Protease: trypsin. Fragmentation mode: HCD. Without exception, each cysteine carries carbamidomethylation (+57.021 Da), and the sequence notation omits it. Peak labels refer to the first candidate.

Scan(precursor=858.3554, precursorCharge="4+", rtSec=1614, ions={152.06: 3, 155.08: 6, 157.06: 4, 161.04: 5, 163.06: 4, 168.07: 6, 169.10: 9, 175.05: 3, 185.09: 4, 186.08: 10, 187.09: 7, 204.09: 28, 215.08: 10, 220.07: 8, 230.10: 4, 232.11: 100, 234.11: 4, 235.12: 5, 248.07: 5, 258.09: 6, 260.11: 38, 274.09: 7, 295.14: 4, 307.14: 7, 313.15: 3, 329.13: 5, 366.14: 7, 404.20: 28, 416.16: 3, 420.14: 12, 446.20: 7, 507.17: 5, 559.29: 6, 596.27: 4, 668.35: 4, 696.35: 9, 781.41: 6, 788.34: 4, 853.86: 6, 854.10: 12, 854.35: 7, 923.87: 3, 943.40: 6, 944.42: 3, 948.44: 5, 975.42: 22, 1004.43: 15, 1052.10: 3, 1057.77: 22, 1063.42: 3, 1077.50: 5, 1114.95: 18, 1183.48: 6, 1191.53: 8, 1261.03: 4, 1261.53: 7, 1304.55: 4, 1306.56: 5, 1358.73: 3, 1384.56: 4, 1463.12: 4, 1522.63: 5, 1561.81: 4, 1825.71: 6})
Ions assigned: 307.14 y(2) | 404.20 y(3) | 948.44 y(7) | 1191.53 y(9) | 596.27 y(9)++ | 1306.56 y(10) | 1522.63 y(12) | 1114.95 y(18)++ | 1183.48 y(19)++ | 975.42 y(24)+++ | 1004.43 y(25)+++ | 1057.77 y(26)+++ | 260.11 b(2) | 420.14 b(3) | 507.17 b(4) | 232.11 a(2) | 853.86 prec-H2O++++ | 854.10 prec-NH3++++ | 155.08 internal PG | 185.09 internal SP | 220.07 internal CS-CO | 230.10 internal PC-CO | 235.12 internal HP | 248.07 internal CS | 258.09 internal PC | 295.14 internal PSQ-H2O | 313.15 internal PSQ | 446.20 internal PGYQ | 559.29 internal PGYQL | 696.35 internal PGYQLH | 854.35 prec-NH3++++ isotope
Candidates, best first: {"CVCSPGYQLHPSQAYCTDDNECLRDPCK": 0.90}
Precursor mass error: -0.5 ppm
Intensity explained: 68%
Cleavages seen: 11 of 27
Measured neutral mass: 3429.392 Da